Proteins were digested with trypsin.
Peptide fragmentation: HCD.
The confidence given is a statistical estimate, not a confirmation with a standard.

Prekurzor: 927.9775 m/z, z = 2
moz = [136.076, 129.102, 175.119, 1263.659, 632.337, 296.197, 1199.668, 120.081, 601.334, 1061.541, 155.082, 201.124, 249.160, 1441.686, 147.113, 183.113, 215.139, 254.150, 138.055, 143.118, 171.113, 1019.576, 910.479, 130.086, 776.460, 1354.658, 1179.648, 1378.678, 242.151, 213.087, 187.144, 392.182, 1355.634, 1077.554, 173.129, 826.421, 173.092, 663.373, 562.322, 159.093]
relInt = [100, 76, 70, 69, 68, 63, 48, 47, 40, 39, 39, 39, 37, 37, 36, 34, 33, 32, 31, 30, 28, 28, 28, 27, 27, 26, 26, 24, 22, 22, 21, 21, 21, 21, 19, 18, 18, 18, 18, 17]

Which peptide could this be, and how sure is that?
VTLYDPM[Oxidation]SGVLTSVQTK
ID confidence: confident, 99%
Lower-ranked matches: n/a

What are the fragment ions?
m/z 136.08: Imm-Y
m/z 129.10: y1-18
m/z 1263.66: y12
m/z 632.34: y12^2
m/z 296.20: b3-18
m/z 1199.67: y12-64
m/z 201.12: b2
m/z 147.11: y1
m/z 183.11: b2-18
m/z 215.14: int(TL)
m/z 1019.58: y10
m/z 130.09: y1-17
m/z 776.46: y7
m/z 1378.68: y13
m/z 213.09: int(DP)
m/z 187.14: int(TL-28)
m/z 392.18: int(LYD)
m/z 173.13: a2
m/z 663.37: y6
m/z 562.32: y5